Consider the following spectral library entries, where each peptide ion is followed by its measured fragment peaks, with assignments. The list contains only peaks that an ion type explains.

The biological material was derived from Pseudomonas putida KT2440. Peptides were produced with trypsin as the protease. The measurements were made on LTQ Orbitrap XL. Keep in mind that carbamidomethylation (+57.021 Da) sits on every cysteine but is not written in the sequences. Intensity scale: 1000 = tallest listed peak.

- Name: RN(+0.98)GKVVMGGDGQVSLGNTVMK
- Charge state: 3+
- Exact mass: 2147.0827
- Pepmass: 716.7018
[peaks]
272.1354:708 b2+
278.1547:167 y2+
508.2515:249 b10++
556.3220:43 b5+
600.7913:422 b12++
649.3345:410 y6+
655.3917:164 b6+
711.0255:89 precursor-NH3+++
762.4183:173 y7+
849.4515:1000 y8+
948.5159:470 y9+
1133.5807:42 y11+
1362.6588:96 y14+
Probability: 90%